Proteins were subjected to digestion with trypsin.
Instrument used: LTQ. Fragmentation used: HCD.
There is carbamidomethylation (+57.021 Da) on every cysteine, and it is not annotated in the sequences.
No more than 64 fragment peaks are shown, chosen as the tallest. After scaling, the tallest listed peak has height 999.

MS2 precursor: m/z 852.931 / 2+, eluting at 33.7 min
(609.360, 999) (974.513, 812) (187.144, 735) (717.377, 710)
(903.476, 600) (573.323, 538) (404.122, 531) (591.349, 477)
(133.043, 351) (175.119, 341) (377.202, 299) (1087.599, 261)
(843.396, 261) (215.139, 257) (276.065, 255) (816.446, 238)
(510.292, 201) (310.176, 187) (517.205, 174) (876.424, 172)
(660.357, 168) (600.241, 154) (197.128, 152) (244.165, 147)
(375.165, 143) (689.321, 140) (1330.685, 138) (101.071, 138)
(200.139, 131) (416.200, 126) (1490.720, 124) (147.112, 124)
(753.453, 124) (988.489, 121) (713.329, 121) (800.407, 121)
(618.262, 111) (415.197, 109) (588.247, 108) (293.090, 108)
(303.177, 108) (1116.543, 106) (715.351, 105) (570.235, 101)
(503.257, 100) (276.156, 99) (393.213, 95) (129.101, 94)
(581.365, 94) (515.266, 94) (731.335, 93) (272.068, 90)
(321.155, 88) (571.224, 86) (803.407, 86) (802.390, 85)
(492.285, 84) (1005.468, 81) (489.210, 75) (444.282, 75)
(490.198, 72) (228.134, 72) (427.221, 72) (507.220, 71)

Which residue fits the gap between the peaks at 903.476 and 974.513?
It works out to 71.037, which fits alanine (A) (residue mass 71.037).

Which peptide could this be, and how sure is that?
TICDQLASVGSPVTEK [very strong, 99%]

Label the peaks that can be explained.
y10	974.51
a2	187.14
y7	717.38
y9	903.48
y5	573.32
internal CDQ	404.12
immonium C(cam)	133.04
y3	377.20
y11	1087.60
b2	215.14
internal CD	276.07
y8	816.45
internal ICDQ	517.21
y6	660.36
b5-H2O	600.24
b2-H2O	197.13
b3	375.17
y13	1330.69
immonium Q	101.07
y14	1490.72
y1	147.11
b9	988.49
b6-H2O	713.33
b5	618.26
y2	276.16
y1-H2O	129.10
b6	731.34
b4	490.20
internal PVTE	427.22

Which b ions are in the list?
b2, b3, b4, b5, b6 and b9.

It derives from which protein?
Putative retroelement pol polyprotein (At2g06950, Q9SLL4), residues 149 to 164.